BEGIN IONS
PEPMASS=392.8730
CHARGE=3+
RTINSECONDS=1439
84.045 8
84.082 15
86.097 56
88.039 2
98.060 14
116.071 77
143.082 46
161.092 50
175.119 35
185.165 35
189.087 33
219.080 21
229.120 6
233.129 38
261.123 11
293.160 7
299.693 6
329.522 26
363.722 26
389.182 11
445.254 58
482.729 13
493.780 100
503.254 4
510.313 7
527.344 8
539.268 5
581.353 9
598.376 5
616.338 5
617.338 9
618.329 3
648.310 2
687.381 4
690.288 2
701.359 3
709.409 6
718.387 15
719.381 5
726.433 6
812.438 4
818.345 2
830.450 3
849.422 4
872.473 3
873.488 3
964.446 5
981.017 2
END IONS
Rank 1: VIDMTGREQK
Estimated probability: 0.99
Other contenders: none in contention
Formula: C48H85N15O17S | Theoretical neutral mass: 1175.5969 Da | Error: +0.3 ppm | Backbone bonds with an ion: 5 of 9 | Organism: Mus musculus | Neutral mass: 1175.597 Da | Order not shown by the fragments: G6-K10
Assigned peaks:
84.045 imm. E-H2O
84.082 imm. K-NH3
86.097 imm. L/I
88.039 imm. D
185.165 a2
482.729 y8^2
539.268 y9^2
617.338 y5
701.359 y6-NH3
718.387 y6
849.422 y7
964.446 y8

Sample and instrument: Species sampled: Mus musculus. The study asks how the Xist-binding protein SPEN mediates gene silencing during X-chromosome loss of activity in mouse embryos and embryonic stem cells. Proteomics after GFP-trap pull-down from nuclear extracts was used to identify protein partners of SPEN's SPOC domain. Experimental condition: material: nuclear extract; extract: GFP-trap immunoprecipitate. Proteins were cut into peptides with trypsin. Instrument: Q Exactive HF-X (fragmentation by HCD).